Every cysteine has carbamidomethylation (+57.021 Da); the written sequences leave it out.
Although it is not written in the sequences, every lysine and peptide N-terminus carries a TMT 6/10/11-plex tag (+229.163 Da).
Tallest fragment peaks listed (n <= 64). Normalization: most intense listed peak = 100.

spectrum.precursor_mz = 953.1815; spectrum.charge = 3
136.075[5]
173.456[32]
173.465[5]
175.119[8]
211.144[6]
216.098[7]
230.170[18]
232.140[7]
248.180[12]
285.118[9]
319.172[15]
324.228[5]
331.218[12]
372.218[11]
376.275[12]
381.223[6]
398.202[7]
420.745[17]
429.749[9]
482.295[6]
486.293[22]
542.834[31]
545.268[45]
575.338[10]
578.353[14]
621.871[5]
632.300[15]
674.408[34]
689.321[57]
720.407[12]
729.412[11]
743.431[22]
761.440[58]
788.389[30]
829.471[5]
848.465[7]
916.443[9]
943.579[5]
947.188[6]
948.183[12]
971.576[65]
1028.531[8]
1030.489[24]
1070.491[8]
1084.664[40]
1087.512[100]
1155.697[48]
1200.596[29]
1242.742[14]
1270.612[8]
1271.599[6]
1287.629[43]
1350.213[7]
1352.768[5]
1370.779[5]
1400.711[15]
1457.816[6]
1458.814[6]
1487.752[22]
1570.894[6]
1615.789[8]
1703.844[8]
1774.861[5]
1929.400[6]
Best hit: TPFVSPLLASQSLSIGNQVGSPESGR
Match confidence: secure
Modifications: only the fixed ones
Formula: C122[13C]4H206N33[15N]O41
Intensity explained: 73%
Backbone bonds with an ion: 22 of 25
Observed mass: 2856.523 Da
Peaks accounted for:
136.075[5] [?]
173.456[32] [?]
173.465[5] [?]
175.119[8] [y1]
211.144[6] [internal PL]
216.098[7] [y4-NH3^2]
230.170[18] [cleaved tag]
232.140[7] [y2]
248.180[12] [?]
285.118[9] [?]
319.172[15] [y3]
324.228[5] [internal PLL]
331.218[12] [b1]
372.218[11] [?]
376.275[12] [?]
381.223[6] [?]
398.202[7] [?]
420.745[17] [?]
429.749[9] [?]
482.295[6] [internal PLLAS]
486.293[22] [?]
542.834[31] [?]
545.268[45] [y5]
575.338[10] [b3]
578.353[14] [?]
621.871[5] [?]
632.300[15] [y6]
674.408[34] [b4]
689.321[57] [y7]
720.407[12] [?]
729.412[11] [?]
743.431[22] [b5-H2O]
761.440[58] [b5]
788.389[30] [y8]
829.471[5] [?]
848.465[7] [?]
916.443[9] [y9]
943.579[5] [a7]
947.188[6] [?]
948.183[12] [?]
971.576[65] [b7]
1028.531[8] [?]
1030.489[24] [y10]
1070.491[8] [y11-NH3]
1084.664[40] [b8]
1087.512[100] [y11]
1155.697[48] [b9]
1200.596[29] [y12]
1242.742[14] [?]
1270.612[8] [y13-NH3]
1271.599[6] [?]
1287.629[43] [y13]
1350.213[7] [?]
1352.768[5] [b11-H2O]
1370.779[5] [b11]
1400.711[15] [y14]
1457.816[6] [b12]
1458.814[6] [b12 13C]
1487.752[22] [y15]
1570.894[6] [b13]
1615.789[8] [y16]
1703.844[8] [?]
1774.861[5] [?]
1929.400[6] [?]

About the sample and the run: Taxonomy: Homo sapiens. Sample conditions: material: sperm from semen; clinical group: normal. The digestion used trypsin. The peptide ions were fragmented by HCD; the mass spectrometer was Orbitrap Fusion.